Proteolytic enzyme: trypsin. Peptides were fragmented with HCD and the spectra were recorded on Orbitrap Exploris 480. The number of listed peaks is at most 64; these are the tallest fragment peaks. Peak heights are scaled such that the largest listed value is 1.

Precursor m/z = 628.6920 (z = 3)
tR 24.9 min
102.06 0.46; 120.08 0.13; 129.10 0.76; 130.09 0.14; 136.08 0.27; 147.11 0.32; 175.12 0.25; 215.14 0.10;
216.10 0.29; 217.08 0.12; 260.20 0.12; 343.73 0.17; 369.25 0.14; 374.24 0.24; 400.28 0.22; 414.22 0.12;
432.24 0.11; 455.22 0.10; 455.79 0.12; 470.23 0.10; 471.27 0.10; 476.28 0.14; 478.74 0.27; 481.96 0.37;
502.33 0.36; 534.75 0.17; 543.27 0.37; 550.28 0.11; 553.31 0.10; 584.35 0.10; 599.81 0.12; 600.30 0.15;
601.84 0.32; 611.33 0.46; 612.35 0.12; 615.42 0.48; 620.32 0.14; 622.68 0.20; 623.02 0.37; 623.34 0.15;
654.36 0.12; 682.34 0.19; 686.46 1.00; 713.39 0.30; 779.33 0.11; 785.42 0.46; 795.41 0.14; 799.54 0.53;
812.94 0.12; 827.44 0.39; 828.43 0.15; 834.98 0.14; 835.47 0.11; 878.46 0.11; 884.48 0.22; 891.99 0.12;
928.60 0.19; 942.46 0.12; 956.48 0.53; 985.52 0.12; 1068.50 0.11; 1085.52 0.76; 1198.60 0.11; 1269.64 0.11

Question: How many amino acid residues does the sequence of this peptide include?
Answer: Residue count: 16.

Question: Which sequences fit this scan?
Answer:
1. TNVRLENEELAIKNLK [confident]

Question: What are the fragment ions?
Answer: 686.46 y6, 129.10 y1-18, 1085.52 b9, 956.48 b8, 799.54 y7, 615.42 y5, 102.06 E immonium, 827.44 b7, 543.27 b9^2, 623.02 p-17^3, 502.33 y4, 147.11 y1, 713.39 b6, 216.10 b2, 478.74 b8^2, 374.24 y3, 400.28 y7^2, 622.68 p-18^3, 534.75 b9-17^2, 343.73 y6^2, 600.30 b10^2 M+1, 130.09 y1-17, 834.98 y14^2, 260.20 y2, 599.81 b10^2, 455.79 y8-18^2, 812.94 b14^2, 414.22 b7^2, 1068.50 b9-17, 1269.64 b11, 1198.60 b10, 471.27 b4, 470.23 b8-17^2, 584.35 b5

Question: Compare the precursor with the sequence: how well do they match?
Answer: Theory gives m/z 628.6898; the error is then +3.5 ppm.